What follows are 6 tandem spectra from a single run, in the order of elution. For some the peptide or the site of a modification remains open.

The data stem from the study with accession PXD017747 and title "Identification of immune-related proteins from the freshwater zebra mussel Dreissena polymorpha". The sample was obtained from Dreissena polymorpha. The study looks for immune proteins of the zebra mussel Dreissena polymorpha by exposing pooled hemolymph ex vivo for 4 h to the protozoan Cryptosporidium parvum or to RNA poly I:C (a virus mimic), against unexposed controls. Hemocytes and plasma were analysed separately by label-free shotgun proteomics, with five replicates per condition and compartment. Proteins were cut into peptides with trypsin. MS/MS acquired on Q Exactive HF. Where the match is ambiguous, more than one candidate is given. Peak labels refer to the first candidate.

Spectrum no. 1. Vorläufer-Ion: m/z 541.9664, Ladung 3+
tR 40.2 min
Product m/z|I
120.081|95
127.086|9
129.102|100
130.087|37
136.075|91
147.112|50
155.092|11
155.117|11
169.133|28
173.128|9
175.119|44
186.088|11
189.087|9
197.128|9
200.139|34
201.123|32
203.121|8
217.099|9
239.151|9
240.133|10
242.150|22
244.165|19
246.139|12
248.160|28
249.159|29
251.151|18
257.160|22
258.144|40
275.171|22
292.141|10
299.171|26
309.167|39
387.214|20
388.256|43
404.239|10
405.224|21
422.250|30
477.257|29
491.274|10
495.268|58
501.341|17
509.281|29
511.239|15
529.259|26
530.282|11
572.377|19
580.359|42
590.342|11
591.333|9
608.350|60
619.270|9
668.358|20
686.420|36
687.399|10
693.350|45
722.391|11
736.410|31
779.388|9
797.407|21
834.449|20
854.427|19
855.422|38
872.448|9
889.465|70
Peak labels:
* 147.112 = y1 +K
* 275.171 = y2 +Q
* 388.256 = y3 +L
* 501.341 = y4 +L
* 572.377 = y5 +A
* 686.420 = y6 +N
* 309.167 = b2 +HK[Carbamyl]
* 422.250 = b3 +I
* 509.281 = b4 +S
* 608.350 = b5 +V
* 722.391 = b6 +N
* 129.102 = y1-H2O
* 130.087 = y1-NH3
* 257.160 = y2-H2O
* 258.144 = y2-NH3
* 292.141 = b2-NH3
* 404.239 = b3-H2O
* 491.274 = b4-H2O
* 246.139 = b4-H2O++
* 590.342 = b5-H2O
* 591.333 = b5-NH3
* 580.359 = a5
* 299.171 = internal-NAL
Proposed peptide: HK[Carbamyl]ISVNSENALLQK, 85%; or [Carbamyl]-HKISVNSENALLQK, 5%
Calculated monoisotopic mass: 1622.8740 Da; Share of listed intensity explained: 40%; Protein: NTR domain-containing protein (DPMN_128611, A0A9D4JWL6); Residues: 804-817

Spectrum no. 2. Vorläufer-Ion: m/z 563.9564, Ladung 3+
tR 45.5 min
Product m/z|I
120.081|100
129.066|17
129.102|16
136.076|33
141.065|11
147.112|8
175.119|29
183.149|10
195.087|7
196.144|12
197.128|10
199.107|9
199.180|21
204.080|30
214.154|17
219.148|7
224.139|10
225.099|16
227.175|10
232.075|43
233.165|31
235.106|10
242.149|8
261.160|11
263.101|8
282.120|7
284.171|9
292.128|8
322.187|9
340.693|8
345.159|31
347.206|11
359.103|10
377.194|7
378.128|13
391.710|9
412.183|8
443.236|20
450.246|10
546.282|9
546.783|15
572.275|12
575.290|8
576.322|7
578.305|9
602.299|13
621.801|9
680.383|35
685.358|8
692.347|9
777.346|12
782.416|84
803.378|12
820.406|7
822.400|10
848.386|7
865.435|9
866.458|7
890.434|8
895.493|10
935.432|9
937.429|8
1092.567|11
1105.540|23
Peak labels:
* 175.119 = y1 +R
* 322.187 = y2 +F
* 450.246 = y3 +Q
* 578.305 = y4 +Q
* 692.347 = y5 +N
* 820.406 = y6 +Q
* 935.432 = y7 +D
* 1105.540 = y9 +GL
* 621.801 = y10++ +H
* 261.160 = b2 +LF
* 803.378 = y6-NH3
* 233.165 = a2
* 282.120 = internal-SHG
* 120.081 = immonium F
Proposed peptide: LFVSHGLDQNQQFR as its M+1 isotope, 99%
Calculated monoisotopic mass: 1687.8431 Da; Share of listed intensity explained: 28%

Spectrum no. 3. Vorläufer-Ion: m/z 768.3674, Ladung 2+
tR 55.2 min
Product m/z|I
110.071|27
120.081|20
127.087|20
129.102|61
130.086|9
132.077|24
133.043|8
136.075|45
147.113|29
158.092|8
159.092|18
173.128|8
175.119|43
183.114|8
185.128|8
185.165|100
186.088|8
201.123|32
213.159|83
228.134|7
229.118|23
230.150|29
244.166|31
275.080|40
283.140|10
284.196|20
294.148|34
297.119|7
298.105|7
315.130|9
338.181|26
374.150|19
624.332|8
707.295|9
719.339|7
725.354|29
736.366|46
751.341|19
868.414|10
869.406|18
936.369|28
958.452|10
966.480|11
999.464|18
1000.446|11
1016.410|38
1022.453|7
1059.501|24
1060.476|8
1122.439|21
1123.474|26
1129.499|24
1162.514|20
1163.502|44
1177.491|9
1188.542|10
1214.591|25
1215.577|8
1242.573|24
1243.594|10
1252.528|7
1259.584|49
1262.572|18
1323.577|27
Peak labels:
* 147.113 = y1 +K
* 294.148 = y2 +M[Oxidation]
* 1022.453 = y8
* 1123.474 = y9 +T
* 1252.528 = y10 +E
* 1323.577 = y11 +A
* 213.159 = b2 +VL
* 284.196 = b3 +A
* 1016.410 = b9
* 1129.499 = b10 +L
* 1242.573 = b11 +I
* 129.102 = y1-H2O
* 130.086 = y1-NH3
* 230.150 = y2-CH4SO
* 958.452 = y8-CH4SO
* 1059.501 = y9-CH4SO
* 1188.542 = y10-CH4SO
* 185.165 = a2
* 1214.591 = a11
* 736.366 = precursor-CH4SO++
* 136.075 = immonium Y
Proposed peptide: VLAETYDSDLIM[Oxidation]K, carrying a sodium ion in place of a proton (+21.982 Da) at an undetermined site, 90%
Protein: Vitellogenin domain-containing protein (DPMN_192633, A0A9D4BFA6); Residues: 604-616

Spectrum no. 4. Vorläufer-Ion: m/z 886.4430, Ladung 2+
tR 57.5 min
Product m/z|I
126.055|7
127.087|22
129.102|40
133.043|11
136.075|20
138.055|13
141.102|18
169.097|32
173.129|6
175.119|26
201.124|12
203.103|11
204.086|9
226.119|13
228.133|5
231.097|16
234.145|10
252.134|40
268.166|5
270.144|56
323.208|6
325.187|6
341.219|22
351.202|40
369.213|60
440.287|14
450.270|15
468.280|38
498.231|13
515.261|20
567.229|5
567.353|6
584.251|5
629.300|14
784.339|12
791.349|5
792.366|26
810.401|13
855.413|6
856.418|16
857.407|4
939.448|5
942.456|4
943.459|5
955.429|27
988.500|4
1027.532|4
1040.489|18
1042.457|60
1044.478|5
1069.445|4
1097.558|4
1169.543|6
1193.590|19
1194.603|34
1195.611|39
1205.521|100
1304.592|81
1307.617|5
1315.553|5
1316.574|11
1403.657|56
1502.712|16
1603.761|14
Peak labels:
* 175.119 = y1 +R
* 515.261 = y4 +PNE
* 629.300 = y5 +N
* 792.366 = y6 +Y
* 955.429 = y7 +Y
* 1042.457 = y8 +S
* 1205.521 = y9 +Y
* 1304.592 = y10 +V
* 1403.657 = y11 +V
* 1502.712 = y12 +V
* 1603.761 = y13 +T
* 169.097 = b2 +PA
* 270.144 = b3 +T
* 369.213 = b4 +V
* 468.280 = b5 +V
* 567.353 = b6 +V
* 498.231 = y4-NH3
* 252.134 = b3-H2O
* 351.202 = b4-H2O
* 450.270 = b5-H2O
* 141.102 = a2
* 341.219 = a4
* 440.287 = a5
* 173.129 = internal-TV-CO
* 201.124 = internal-TV
* 136.075 = immonium Y
Proposed peptide: PATVVVYSYYNPNER, 90%
Calculated monoisotopic mass: 1770.8577 Da; Share of listed intensity explained: 67%; Protein: Alpha-macroglobulin receptor-binding domain-containing protein (DPMN_108714, A0A9D4K9B6); Residues: 280-294

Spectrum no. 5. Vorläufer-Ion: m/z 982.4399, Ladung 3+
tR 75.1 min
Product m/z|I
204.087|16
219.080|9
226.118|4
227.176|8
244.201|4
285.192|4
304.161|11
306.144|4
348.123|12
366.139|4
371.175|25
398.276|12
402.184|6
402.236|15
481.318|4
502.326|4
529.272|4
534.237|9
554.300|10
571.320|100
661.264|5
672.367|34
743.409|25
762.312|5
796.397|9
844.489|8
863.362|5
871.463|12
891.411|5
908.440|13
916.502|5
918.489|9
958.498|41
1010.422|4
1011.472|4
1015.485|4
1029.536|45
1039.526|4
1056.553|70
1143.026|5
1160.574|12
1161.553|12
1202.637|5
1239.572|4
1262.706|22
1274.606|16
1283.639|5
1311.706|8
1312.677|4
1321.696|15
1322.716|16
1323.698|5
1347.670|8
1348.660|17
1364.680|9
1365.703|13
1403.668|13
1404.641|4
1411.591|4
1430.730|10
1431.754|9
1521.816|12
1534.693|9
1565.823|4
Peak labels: nothing assigned
Proposed peptide: unassigned

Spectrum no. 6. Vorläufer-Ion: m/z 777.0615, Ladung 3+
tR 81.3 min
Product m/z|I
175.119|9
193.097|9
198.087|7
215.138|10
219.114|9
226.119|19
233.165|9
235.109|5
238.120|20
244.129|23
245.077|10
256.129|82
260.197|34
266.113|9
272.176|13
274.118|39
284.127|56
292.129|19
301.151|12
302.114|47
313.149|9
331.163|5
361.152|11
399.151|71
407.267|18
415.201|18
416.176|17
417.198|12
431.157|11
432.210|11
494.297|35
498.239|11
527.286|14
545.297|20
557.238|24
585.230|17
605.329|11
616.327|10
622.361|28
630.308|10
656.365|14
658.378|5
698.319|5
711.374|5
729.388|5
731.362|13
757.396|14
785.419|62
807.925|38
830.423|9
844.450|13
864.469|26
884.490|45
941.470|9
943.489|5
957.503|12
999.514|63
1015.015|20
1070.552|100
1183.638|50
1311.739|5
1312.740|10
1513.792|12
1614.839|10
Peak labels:
* 260.197 = y2 +IK
* 407.267 = y3 +F
* 494.297 = y4 +S
* 622.361 = y5 +Q
* 785.419 = y6 +Y
* 884.490 = y7 +V
* 999.514 = y8 +D
* 1070.552 = y9 +A
* 1183.638 = y10 +L
* 1311.739 = y11 +K
* 656.365 = y11++
* 1513.792 = y13 +SD
* 757.396 = y13++
* 1614.839 = y14 +T
* 807.925 = y14++
* 864.469 = y15++ +L
* 957.503 = y16++ +W
* 1015.015 = y17++ +D
* 301.151 = b2 +K[Carbamyl]E
* 416.176 = b3 +D
* 630.308 = b10++
* 605.329 = y5-NH3
* 284.127 = b2-NH3
* 399.151 = b3-NH3
* 585.230 = b4-NH3
* 698.319 = b5-NH3
* 215.138 = internal-LT
* 235.109 = internal-SF
* 244.129 = internal-DK
* 245.077 = internal-ED
* 274.118 = internal-DW-CO
* 292.129 = internal-YQ
* 302.114 = internal-DW
* 313.149 = internal-SDK-H2O
* 331.163 = internal-SDK
* 415.201 = internal-DWL
* 417.198 = internal-LTSD
* 431.157 = internal-EDW
* 432.210 = internal-TSDK
Proposed peptide: K[Carbamyl]EDWLTSDKLADVYQSFIK, 85%; or [Carbamyl]-KEDWLTSDKLADVYQSFIK, 5%
Calculated monoisotopic mass: 2328.1638 Da; Share of listed intensity explained: 74%; Protein: Enolase (DPMN_159151, A0A9D4IQG2); Residues: 268-286